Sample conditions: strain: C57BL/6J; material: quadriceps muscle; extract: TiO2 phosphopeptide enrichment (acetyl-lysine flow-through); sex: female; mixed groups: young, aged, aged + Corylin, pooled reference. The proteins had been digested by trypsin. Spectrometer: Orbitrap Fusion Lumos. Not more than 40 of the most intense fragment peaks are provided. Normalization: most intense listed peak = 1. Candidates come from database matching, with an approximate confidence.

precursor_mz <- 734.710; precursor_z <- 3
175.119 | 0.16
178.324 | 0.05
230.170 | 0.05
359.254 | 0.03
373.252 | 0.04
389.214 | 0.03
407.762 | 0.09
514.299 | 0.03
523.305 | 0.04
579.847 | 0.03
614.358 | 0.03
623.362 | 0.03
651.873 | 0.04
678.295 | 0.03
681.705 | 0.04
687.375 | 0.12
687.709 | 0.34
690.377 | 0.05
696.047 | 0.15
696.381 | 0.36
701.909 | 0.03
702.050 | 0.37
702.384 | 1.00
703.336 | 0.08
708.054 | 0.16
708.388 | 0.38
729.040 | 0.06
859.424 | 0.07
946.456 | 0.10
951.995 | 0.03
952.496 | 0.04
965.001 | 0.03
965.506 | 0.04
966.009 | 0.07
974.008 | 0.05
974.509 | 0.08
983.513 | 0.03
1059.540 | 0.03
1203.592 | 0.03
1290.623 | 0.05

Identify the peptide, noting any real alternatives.
[+229.1629]-K[+229.1629]GTS[+79.9663]SGSLSGVGQEVDR, fairly high, 95%

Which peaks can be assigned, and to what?
175.119 y1
230.170 whole tag
373.252 b3 2+
389.214 y3
407.762 b4-H3PO4 2+
523.305 b7-H3PO4 2+
579.847 b8-H3PO4 2+
623.362 b9-H3PO4 2+
651.873 b10-H3PO4 2+
702.050 precursor-H3PO4 3+
703.336 y6
729.040 precursor-NH3 3+
859.424 y8
946.456 y9
965.506 b16-H3PO4 2+
966.009 b16-H3PO4 2+ isotope
1059.540 y10
1203.592 y12
1290.623 y13

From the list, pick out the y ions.
y1, y3, y6, y8, y9, y10, y12 and y13.

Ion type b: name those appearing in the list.
b3.

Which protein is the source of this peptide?
Immunoglobulin-like and fibronectin type III domain-containing protein 1 (Igfn1, Q3KNY0), residues 1742 to 1758.

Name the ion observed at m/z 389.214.
The peak at m/z 389.214 is the ion y3, which here means the last 3 residues (VDR), charge 1+.